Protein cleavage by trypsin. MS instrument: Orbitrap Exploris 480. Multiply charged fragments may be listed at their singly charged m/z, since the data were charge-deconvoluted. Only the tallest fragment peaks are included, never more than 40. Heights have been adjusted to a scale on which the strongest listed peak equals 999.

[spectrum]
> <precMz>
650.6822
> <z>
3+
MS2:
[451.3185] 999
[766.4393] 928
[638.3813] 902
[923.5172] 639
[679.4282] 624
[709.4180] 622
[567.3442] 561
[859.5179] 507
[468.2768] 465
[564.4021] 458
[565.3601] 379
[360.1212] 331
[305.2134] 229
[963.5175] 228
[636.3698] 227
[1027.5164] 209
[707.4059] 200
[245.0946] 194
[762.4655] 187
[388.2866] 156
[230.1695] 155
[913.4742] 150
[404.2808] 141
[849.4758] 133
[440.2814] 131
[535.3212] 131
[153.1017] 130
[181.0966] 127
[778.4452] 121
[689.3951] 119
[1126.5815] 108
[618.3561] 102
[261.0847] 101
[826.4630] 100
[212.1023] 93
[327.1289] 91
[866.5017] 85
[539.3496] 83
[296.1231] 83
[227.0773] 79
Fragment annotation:
451.3185,y1
564.4021,y2
679.4282,y3
826.4630,y4
923.5172,y5
468.2768,b1
567.3442,b2
638.3813,b3
709.4180,b4
766.4393,b5
913.4742,b6
1027.5164,b7
762.4655,y4-CH4SO
859.5179,y5-CH4SO
849.4758,b6-CH4SO
963.5175,b7-CH4SO
440.2814,a1
539.3496,a2
212.1023,internal NP
245.0946,internal PM(ox)
360.1212,internal PM(ox)D
305.2134,tag ion
Suggested sequence: (tmtpro)-YVAAGM(ox)NPM(ox)DLK(tmtpro)
Est. probability: 99%
Also possible: none
Modified residues: a TMTpro tag on the N-terminus, oxidation on M6, oxidation on M9 and a TMTpro tag on K12 | Molecular formula: C73[13C]14H142N16[15N]4O25S2 | Precursor error: +0.0 ppm | Intensity explained: 78% | Backbone bonds with an ion: 11 of 11 | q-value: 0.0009 | Observed mass: 1949.025 Da | Residues the ladder does not order: none